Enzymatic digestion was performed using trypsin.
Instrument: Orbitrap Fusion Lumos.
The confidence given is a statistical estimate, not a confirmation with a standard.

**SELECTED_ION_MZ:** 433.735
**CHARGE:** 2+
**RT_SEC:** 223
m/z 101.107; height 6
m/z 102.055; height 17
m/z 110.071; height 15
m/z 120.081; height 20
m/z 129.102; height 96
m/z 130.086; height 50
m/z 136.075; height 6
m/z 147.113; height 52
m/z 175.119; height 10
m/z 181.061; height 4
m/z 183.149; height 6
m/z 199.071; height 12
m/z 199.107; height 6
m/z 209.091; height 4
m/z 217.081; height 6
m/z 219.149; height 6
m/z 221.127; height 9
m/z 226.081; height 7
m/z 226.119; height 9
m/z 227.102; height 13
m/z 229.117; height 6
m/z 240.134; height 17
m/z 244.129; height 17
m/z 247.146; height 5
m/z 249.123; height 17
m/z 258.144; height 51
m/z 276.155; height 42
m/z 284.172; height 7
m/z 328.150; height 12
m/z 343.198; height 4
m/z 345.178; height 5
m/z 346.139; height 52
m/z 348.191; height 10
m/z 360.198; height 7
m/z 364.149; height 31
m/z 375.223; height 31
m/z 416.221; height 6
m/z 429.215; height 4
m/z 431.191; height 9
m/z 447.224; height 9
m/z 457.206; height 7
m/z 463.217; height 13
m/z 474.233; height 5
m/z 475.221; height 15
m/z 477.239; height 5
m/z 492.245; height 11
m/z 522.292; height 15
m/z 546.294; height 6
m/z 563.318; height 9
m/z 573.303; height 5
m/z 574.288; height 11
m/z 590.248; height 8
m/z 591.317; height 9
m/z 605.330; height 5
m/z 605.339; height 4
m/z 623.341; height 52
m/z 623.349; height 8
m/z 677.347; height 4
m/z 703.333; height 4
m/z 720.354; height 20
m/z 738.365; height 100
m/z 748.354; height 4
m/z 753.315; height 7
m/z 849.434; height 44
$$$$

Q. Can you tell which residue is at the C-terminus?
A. Lysine, K.

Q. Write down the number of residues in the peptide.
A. 7 residues.

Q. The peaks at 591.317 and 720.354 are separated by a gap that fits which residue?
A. Observed difference: 129.037. Matching residue: glutamate (E). Residue mass: 129.043.

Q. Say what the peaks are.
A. 147.113 is y1+ +K; 276.155 is y2+ +E; 375.223 is y3+ +V; 522.292 is y4+ +F; 623.341 is y5+ +T; 738.365 is y6+ +D; 244.129 is b2+ +KD; 345.178 is b3+ +T; 492.245 is b4+ +F; 591.317 is b5+ +V; 720.354 is b6+ +E; 129.102 is y1-H2O+; 130.086 is y1-NH3+; 258.144 is y2-H2O+; 605.330 is y5-H2O+; 226.119 is b2-H2O+; 227.102 is b2-NH3+; 328.150 is b3-NH3+; 474.233 is b4-H2O+; 475.221 is b4-NH3+; 573.303 is b5-H2O+; 574.288 is b5-NH3+; 703.333 is b6-NH3+; 101.107 is a1+; 563.318 is a5+; 199.071 is DT-H2O internal; 217.081 is DT internal; 219.149 is FV-CO internal; 221.127 is TF-CO internal; 229.117 is VE internal; 247.146 is FV internal; 249.123 is TF internal; 346.139 is DTF-H2O internal; 348.191 is TFV internal; 364.149 is DTF internal; 463.217 is DTFV internal; 102.055 is imm(E); 120.081 is imm(F)

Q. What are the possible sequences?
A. KDTFVEK (very high)

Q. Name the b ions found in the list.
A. b2, b3, b4, b5 and b6.

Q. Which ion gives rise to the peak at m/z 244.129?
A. The ion b2+ gives the peak at m/z 244.129; it corresponds to the first 2 residues (KD), charge 1+.

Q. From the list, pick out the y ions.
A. y1, y2, y3, y4, y5 and y6.

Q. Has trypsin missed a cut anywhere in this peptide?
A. Yes: after K1 (1 in all).